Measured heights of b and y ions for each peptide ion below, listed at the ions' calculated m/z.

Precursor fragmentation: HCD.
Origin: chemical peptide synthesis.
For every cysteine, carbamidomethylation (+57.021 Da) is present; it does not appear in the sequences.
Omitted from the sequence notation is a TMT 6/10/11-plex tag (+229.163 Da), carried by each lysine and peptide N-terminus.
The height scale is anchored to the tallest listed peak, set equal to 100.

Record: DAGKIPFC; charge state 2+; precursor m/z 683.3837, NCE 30
179.048|12(y1+) 326.117|6(y2+) 345.197|27(b1+) 415.760|25(b4++) 416.234|8(b2+) 423.170|37(y3+) 472.302|100(b5++) 520.829|12(b6++)
536.254|5(y4+) 594.363|70(b7++) 830.514|16(b4+) 893.512|3(y5+) 943.598|24(b5+) 950.533|6(y6+) 1021.570|12(y7+)

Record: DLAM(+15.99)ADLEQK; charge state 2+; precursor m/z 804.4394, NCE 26
345.197|50(b1+) 376.276|50(y1+) 458.281|50(b2+) 504.334|50(y2+) 529.318|50(b3+) 746.461|100(y4+) 861.488|25(y5+) 862.418|50(b6+)
932.525|25(y6+) 1104.544|25(b8+)

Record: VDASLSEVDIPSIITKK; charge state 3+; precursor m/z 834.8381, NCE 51
329.239|31(b1+) 376.276|24(y1+) 417.794|2(y3++) 444.266|100(b2+) 515.303|44(b3+) 530.878|1(y5++) 602.335|82(b4+) 622.921|2(y7++)
679.463|2(y8++) 715.419|22(b5+) 733.534|6(y2+) 802.451|16(b6+) 834.581|5(y3+) 931.493|14(b7+) 947.665|2(y4+) 1030.562|2(b8+)
1145.589|9(b9+)

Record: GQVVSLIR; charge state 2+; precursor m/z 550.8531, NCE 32
175.119|100(y1+) 287.192|11(b1+) 288.203|5(y2+) 401.287|4(y3+) 415.250|18(b2+) 488.319|7(y4+) 514.319|30(b3+) 587.388|11(y5+)
613.387|27(b4+) 686.456|11(y6+) 700.419|59(b5+) 813.503|67(b6+) 814.515|26(y7+) 926.587|32(b7+)

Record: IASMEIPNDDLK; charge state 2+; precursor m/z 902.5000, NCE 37
343.254|78(b1+) 376.276|41(y1+) 414.291|30(b2+) 465.758|1(y6++) 489.360|61(y2+) 501.323|29(b3+) 604.387|34(y3+) 632.364|21(b4+)
719.414|7(y4+) 731.376|2(y11++) 761.406|100(b5+) 833.457|5(y5+) 874.491|39(b6+) 930.509|82(y6+) 1043.593|10(y7+) 1085.586|1(b8+)
1172.636|5(y8+) 1200.613|4(b9+) 1303.677|3(y9+) 1315.640|5(b10+) 1390.708|4(y10+) 1428.724|1(b11+) 1461.746|6(y11+)

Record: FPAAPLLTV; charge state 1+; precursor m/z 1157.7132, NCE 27
332.218|1(y3+) 377.239|35(b1+) 474.291|3(b2+) 542.355|20(y5+) 545.328|21(b3+) 613.392|6(y6+) 616.366|100(b4+) 713.418|3(b5+)
781.482|38(y8+) 826.502|21(b6+) 939.586|37(b7+) 1040.634|18(b8+)

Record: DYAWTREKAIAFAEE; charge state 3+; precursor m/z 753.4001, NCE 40
148.060|61(y1+) 277.103|12(y2+) 345.197|100(b1+) 508.260|41(b2+) 511.766|11(b6++) 576.288|7(b7++) 579.298|92(b3+) 696.888|8(y10++)
754.917|36(b8++) 765.377|45(b4+) 790.435|53(b9++) 846.977|53(b10++) 866.425|12(b5+) 882.496|50(b11++) 956.030|23(b12++) 957.502|11(y14++)
1151.568|10(b7+)

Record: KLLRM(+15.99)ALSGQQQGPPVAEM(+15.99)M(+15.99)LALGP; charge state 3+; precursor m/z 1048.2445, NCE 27
116.071|26(y1+) 173.092|40(y2+) 286.176|19(y3+) 357.213|7(y4+) 650.931|9(b7++) 694.447|7(b8++) 786.987|16(b10++) 851.016|28(b11++)
915.045|60(b12++) 943.556|74(b13++) 992.082|9(b14++) 1090.143|100(b16++) 1125.661|37(b17++) 1190.183|30(b18++) 1263.700|16(b19++) 1337.218|9(b20++)
1393.760|7(b21++) 1514.332|7(b24++)